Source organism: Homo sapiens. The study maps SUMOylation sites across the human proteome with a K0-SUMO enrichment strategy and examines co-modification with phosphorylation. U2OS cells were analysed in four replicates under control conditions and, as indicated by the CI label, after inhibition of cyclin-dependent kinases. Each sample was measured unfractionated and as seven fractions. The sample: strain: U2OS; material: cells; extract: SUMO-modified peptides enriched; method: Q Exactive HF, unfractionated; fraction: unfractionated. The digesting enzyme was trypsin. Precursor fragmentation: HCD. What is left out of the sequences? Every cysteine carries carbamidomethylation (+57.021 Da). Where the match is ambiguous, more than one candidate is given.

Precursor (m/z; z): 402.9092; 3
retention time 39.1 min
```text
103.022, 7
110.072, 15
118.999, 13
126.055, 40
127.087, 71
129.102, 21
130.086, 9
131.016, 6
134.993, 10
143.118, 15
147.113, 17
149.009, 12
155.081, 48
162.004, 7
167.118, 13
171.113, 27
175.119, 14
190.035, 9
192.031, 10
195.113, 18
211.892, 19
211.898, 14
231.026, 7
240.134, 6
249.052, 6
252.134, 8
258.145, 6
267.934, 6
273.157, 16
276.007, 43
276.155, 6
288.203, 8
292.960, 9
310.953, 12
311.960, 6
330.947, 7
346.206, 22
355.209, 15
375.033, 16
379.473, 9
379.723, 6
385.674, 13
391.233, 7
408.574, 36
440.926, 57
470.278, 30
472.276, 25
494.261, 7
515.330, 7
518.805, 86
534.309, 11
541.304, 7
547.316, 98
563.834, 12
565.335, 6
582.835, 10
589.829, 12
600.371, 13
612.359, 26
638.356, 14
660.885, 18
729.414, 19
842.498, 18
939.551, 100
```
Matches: {"IGPPLEKPVEK": "very strong"}
Modifications: none; Molecular formula: C56H95N13O16; Monoisotopic mass: 1205.7020 Da; Precursor mass error: +3.1 ppm
Identified fragments: 129.10 [y1-H2O+], 130.09 [y1-NH3+], 143.12 [a2+], 147.11 [y1+], 171.11 [b2+], 252.13 [internal-GPP], 258.15 [y2-H2O+], 276.16 [y2+], 346.21 [y9+++], 470.28 [y8++], 472.28 [y4+], 518.81 [y9++], 547.32 [y10++], 565.34 [internal-PPLEK], 600.37 [y5+], 729.41 [y6+], 842.50 [y7+], 939.55 [y8+]